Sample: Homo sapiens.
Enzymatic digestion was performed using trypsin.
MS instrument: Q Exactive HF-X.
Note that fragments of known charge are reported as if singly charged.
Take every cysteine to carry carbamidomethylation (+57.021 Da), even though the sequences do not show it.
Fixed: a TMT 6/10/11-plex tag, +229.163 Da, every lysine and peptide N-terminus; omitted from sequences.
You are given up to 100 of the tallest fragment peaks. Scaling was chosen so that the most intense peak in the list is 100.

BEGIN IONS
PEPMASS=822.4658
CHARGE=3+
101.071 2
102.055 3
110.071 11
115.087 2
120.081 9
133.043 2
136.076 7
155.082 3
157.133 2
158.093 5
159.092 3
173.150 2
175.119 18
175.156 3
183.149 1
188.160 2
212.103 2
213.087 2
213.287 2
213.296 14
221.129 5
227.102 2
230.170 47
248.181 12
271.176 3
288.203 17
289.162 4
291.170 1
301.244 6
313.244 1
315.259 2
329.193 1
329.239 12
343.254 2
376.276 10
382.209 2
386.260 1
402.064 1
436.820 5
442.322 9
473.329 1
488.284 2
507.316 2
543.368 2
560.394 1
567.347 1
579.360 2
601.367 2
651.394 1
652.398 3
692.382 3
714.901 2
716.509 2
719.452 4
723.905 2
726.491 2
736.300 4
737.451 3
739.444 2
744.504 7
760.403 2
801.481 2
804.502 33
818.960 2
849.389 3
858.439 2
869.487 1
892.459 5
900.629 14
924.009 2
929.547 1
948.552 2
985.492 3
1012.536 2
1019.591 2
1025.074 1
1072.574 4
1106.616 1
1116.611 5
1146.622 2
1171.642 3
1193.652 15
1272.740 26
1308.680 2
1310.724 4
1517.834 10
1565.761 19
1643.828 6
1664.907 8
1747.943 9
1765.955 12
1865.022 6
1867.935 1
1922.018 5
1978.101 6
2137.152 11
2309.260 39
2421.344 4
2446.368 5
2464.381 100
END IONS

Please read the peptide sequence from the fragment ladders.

Charge 3+ and m/z 822.4658 put the neutral mass of the precursor at 2464.376 Da.

From a start of water plus a proton (19.018), the y ions read from the C-terminal end:
y1 175.119: +156.101 = R
y2 288.203: +113.084 = L/I
y4 488.284: +200.081 = a gap, perhaps A + E
y5 601.367: +113.083 = L/I
y7 801.481: +200.114 = a gap, perhaps L/I + S, or T + V
y8 948.552: +147.071 = F
y9 1019.591: +71.039 = A
y10 1106.616: +87.025 = S
y11 1193.652: +87.036 = S
y12 1308.680: +115.028 = D
y14 1565.761: +257.081 = a gap, perhaps C(+57.02) + P
y 2137.152: +571.391 = an open gap
Final y -> MH+: 328.23 = V with the terminal +229.16

b series, reading in from the N-terminus, initial value a proton (1.007):
b1 329.239: +328.232 = V with the terminal +229.16
b2 442.322: +113.083 = L/I
b3 543.368: +101.046 = T
b4 900.629: +357.261 = K(+229.16)
b 1272.740: +372.111 = an open gap
b 1517.834: +245.094 = a gap, perhaps M + N
b 1664.907: +147.073 = F
b 1765.955: +101.048 = T
b 1865.022: +99.067 = V
b 1978.101: +113.079 = L/I

Putting the steps together: VLTK(257.081 Da)DSSAFTVL(200.081 Da)LR. This is not a full sequence. Read L as L or I.

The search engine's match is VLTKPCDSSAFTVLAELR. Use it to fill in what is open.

PC(cam) accounts for the 257.081 gap (calc. 257.083).
AE accounts for the 200.081 gap (calc. 200.080).
Peptide mass: 2464.377 Da (calculated).

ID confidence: near certain
Annotated peaks:
- 102.055: immonium E
- 120.081: immonium F
- 133.043: immonium C(cam)
- 158.093: y1-NH3
- 175.119: y1
- 230.170: tag ion
- 271.176: y2-NH3
- 288.203: y2
- 301.244: a1
- 329.239: b1
- 442.322: b2
- 488.284: y4
- 543.368: b3
- 579.360: b6++
- 601.367: y5
- 714.901: b9-H2O++
- 723.905: b9++
- 801.481: y7
- 900.629: b4
- 924.009: b13-H2O++
- 948.552: y8
- 1012.536: y16++
- 1019.591: y9
- 1025.074: b15++
- 1106.616: y10
- 1193.652: y11
- 1272.740: b7
- 1308.680: y12
- 1517.834: b10
- 1565.761: y14
- 1664.907: b11
- 1747.943: b12-H2O
- 1765.955: b12
- 1865.022: b13
- 1978.101: b14
- 2137.152: y17